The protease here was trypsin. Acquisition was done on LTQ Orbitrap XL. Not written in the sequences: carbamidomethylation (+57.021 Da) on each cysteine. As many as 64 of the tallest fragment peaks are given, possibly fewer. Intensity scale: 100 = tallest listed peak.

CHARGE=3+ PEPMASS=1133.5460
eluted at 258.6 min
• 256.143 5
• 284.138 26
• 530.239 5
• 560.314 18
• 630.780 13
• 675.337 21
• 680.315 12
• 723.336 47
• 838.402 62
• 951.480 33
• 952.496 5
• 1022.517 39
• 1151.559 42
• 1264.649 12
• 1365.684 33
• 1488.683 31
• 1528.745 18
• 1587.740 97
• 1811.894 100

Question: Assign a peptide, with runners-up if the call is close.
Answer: VSEAHAQPYYNVEVPWYTLEAIYDLQSGR
ID confidence: 99%
Alternatives: nothing close

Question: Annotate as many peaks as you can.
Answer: 256.143 [int PW-CO]; 284.138 [int PW]; 560.314 [y5]; 630.780 [b11^2+]; 675.337 [y6]; 680.315 [b12^2+]; 723.336 [b7]; 838.402 [y7]; 951.480 [y8]; 1022.517 [y9]; 1151.559 [y10]; 1264.649 [y11]; 1365.684 [y12]; 1488.683 [b13]; 1528.745 [y13]; 1587.740 [b14]; 1811.894 [y15]

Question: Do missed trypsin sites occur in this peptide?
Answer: None.

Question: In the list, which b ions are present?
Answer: b7, b11, b12, b13 and b14.